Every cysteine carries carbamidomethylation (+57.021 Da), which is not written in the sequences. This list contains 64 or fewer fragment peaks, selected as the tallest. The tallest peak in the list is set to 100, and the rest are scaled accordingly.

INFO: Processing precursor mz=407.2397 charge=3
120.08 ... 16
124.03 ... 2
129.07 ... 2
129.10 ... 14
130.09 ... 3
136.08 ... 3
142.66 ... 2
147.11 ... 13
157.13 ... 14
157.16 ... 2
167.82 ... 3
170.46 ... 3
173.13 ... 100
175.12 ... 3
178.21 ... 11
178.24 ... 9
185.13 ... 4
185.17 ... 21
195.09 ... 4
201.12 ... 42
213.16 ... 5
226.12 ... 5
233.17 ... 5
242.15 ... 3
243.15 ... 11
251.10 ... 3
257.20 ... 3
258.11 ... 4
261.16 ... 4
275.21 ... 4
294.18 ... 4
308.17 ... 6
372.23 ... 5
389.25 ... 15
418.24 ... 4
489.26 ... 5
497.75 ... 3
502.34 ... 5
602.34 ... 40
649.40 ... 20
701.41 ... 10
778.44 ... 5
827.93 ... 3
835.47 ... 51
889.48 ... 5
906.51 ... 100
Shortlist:
1. ISLAGEFLNKK, probability 99%
Mods: none | Formula: C56H94N14O16 | Error: +0.0 ppm | Precursor neutral mass: 1218.697 Da
Matched peaks:
147.11	y_1
275.21	y_2
389.25	y_3
502.34	y_4
649.40	y_5
778.44	y_6
835.47	y_7
418.24	y_7^2
906.51	y_8
201.12	b_2
129.10	y_1-H2O
130.09	y_1-NH3
257.20	y_2-H2O
372.23	y_3-NH3
889.48	y_8-NH3
173.13	a_2
129.07	int. AG
157.13	int. LA-CO
185.13	int. LA
233.17	int. FL-CO
242.15	int. LAG
243.15	int. NK
258.11	int. AGE
261.16	int. FL
120.08	Imm-F

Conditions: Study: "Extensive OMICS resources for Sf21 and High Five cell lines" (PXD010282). Species in the dataset: Spodoptera frugiperda and Trichoplusia ni. The sample: strain: High Five; material: cells; extract: tryptic peptides, high pH reversed-phase prefractionated; method: MaxQuant Andromeda peak list, HCD FTMS. The digestion used trypsin. Peaks come from MaxQuant's processed lists, in which most multiply charged fragments are given as 1+.